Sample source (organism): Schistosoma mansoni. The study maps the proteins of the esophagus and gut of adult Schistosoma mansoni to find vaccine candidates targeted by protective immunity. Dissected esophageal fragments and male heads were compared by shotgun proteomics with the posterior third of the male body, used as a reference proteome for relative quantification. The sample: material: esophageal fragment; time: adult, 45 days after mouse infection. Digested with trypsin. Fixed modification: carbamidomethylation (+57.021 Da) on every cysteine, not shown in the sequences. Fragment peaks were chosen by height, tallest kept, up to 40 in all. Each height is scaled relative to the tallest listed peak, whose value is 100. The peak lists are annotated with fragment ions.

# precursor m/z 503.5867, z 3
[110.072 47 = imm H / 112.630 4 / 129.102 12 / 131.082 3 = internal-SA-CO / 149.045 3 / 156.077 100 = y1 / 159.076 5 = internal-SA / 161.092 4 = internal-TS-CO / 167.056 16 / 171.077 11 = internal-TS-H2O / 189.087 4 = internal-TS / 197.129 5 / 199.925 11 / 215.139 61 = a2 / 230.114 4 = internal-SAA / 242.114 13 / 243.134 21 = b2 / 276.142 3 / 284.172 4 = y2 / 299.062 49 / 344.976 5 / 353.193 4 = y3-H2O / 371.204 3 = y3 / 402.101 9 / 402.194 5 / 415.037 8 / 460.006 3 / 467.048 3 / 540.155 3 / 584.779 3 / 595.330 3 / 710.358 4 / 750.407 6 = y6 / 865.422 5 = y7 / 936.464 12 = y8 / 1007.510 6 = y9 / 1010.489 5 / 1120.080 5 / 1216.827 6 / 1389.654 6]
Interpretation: LETSAAADKNHSKH [99%]
Mass error: +0.2 ppm
Explained intensity: 61%
Source protein: Cofilin (G4LZY0)
Organism: Schistosoma mansoni
Precursor neutral mass: 1507.738 Da
Order not shown by the fragments: L1-E2, T3-A5, K9-H11